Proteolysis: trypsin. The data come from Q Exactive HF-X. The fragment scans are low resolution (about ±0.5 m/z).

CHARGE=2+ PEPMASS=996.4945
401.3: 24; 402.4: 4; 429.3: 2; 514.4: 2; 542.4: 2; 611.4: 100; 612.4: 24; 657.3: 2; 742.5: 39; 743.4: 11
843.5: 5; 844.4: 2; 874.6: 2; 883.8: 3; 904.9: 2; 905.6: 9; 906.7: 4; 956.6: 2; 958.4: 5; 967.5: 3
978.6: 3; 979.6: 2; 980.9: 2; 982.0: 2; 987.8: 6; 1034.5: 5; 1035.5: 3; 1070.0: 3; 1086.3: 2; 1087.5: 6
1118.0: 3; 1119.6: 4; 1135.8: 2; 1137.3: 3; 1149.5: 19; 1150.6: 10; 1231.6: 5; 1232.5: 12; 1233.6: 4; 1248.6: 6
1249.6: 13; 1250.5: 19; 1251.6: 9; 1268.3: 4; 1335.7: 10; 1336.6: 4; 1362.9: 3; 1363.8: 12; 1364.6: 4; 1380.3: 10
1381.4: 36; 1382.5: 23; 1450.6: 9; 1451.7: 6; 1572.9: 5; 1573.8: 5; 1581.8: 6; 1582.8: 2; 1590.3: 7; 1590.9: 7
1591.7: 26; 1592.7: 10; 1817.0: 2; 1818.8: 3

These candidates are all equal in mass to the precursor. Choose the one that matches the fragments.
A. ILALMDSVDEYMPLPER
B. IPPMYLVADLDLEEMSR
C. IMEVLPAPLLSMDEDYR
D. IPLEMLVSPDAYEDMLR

A

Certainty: near certain, 99%
Marked peaks: 401.3 (y3) | 402.4 (y3 isotope) | 542.4 (b5) | 611.4 (y5) | 612.4 (y5 isotope) | 657.3 (b6) | 742.5 (y6) | 743.4 (y6 isotope) | 843.5 (b8) | 844.4 (b8 isotope) | 905.6 (y7) | 906.7 (y7 isotope) | 958.4 (b9) | 1034.5 (y8) | 1035.5 (y8 isotope) | 1087.5 (b10) | 1149.5 (y9) | 1150.6 (y9 isotope) | 1231.6 (y10-NH3) | 1232.5 (b11-H2O) | 1233.6 (b11-H2O isotope) | 1248.6 (y10) | 1250.5 (b11) | 1251.6 (b11 isotope) | 1335.7 (y11) | 1336.6 (y11 isotope) | 1363.8 (b12-H2O) | 1381.4 (b12) | 1382.5 (b12 isotope) | 1450.6 (y12) | 1451.7 (y12 isotope) | 1573.8 (b14-H2O) | 1581.8 (y13) | 1582.8 (y13 isotope) | 1591.7 (b14) | 1592.7 (b14 isotope)